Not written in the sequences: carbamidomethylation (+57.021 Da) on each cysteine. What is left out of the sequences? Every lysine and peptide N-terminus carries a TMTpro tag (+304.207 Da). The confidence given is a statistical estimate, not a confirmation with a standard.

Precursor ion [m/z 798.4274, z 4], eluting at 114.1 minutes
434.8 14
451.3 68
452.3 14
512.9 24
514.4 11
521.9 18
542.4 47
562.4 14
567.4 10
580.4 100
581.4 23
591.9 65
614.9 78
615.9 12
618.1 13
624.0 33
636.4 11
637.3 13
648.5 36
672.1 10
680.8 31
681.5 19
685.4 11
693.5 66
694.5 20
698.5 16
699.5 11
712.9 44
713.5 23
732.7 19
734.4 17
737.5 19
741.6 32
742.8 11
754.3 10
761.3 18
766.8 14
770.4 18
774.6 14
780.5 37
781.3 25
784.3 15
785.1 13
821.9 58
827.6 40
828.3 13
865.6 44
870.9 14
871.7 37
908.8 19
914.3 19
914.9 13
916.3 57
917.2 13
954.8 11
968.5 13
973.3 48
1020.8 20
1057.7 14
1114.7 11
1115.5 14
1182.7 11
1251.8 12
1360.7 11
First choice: MVYSTCSLNPIEDEAVIASLLEK
Conf.: highly likely, 90%
Next best: n/a
Mods: only the fixed ones; Formula: C128[13C]14H234N28[15N]4O45S2; Mass error: +0.2 ppm; Intensity explained: 29%; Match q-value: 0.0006; Protein: RNA cytosine C(5)-methyltransferase NSUN2 (NSUN2, Q08J23); Protein positions: 316-338; Taxon: Homo sapiens; Observed mass: 3189.680 Da; Stretches of unproven order: M1-Y3, S4-L8, P10-V16, I17-L20
Peak identities: y2 580.4 | y1 451.3 | y3 693.5 | y14++ 916.3 | y15++ 973.3 | y2 iso1 581.4 | y3 iso1 694.5 | b3 698.5 | b16++ 1057.7 | b7-H2O 1115.5 | y2-H2O 562.4 | y1 iso1 452.3 | b9 1360.7

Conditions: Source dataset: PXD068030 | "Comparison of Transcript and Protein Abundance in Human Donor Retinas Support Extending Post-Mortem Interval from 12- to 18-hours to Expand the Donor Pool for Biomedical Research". Source organism: Homo sapiens. Sample conditions: material: retina (macular punch inferior to fovea); mixed in multiplex: post-mortem interval 12 h and 18 h, 7 donors; fraction: high pH fraction 29% acetonitrile. Digestion was done with trypsin. Spectra from Orbitrap Eclipse, fragmentation method CID. Fragment tolerance: 0.5 m/z.